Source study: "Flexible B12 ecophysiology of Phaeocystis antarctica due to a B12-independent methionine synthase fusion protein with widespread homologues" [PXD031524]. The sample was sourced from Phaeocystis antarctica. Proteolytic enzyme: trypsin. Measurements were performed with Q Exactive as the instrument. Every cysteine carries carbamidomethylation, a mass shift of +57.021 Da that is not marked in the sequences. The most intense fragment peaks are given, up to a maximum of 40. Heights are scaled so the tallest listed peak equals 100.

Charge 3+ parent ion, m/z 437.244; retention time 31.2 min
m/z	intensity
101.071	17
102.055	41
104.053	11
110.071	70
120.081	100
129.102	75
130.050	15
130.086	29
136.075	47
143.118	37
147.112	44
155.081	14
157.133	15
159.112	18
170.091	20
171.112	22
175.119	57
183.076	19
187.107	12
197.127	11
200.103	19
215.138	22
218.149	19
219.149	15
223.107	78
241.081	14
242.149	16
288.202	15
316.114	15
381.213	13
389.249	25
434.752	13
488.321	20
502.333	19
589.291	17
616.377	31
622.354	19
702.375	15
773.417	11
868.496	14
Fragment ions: 175.119 is y1 +R; 288.202 is y2 +I; 502.333 is y4 +TI; 868.496 is y8; 434.752 is y8^2; 200.103 is b2 +AQ; 183.076 is b2-NH3; 242.149 is LGA internal; 101.071 is imm Q; 102.055 is imm E; 110.071 is imm H
Proposed sequence: AQELGATHTIIR
Estimated probability: 90%
Monoisotopic mass: 1308.7150 Da | Cleavages seen: 5 of 11 | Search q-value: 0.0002 | Measured neutral mass: 1308.710 Da | Order not fixed by the main ion series: A1-Q2, E3-L4, G5-H8, T9-I10